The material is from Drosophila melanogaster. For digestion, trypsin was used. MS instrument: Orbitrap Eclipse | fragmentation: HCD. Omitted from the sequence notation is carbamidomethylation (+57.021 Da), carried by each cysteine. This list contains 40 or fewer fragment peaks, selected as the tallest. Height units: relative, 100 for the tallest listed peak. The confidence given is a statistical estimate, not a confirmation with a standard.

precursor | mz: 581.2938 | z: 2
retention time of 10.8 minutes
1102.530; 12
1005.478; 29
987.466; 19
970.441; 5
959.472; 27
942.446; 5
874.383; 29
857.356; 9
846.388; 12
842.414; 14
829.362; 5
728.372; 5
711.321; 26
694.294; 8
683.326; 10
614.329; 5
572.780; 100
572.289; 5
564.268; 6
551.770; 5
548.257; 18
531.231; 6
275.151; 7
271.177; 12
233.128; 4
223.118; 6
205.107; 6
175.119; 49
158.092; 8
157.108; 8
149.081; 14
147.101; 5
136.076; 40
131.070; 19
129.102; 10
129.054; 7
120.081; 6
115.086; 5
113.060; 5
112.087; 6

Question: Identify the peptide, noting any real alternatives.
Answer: {"RYNNYYLR": "almost certain"}

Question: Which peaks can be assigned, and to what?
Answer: 175.12 (y1), 614.33 (y4), 728.37 (y5), 842.41 (y6), 1005.48 (y7), 548.26 (b4), 711.32 (b5), 874.38 (b6), 987.47 (b7), 157.11 (y1-H2O), 158.09 (y1-NH3), 271.18 (y2-NH3), 531.23 (b4-NH3), 694.29 (b5-NH3), 857.36 (b6-NH3), 970.44 (b7-NH3), 683.33 (a5), 846.39 (a6), 959.47 (a7), 572.29 (precursor-H2O++), 572.78 (precursor-NH3++), 112.09 (R-NH3 immonium), 136.08 (Y immonium)

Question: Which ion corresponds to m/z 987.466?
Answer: Peak m/z 987.466 -> b7: the first 7 residues (RYNNYYL), charge 1+.

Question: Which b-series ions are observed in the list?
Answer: b4, b5, b6 and b7.

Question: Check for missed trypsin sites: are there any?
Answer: It contains 1, located after R1.

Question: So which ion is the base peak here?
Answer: m/z 572.780: precursor-NH3++, the whole peptide after loss of ammonia.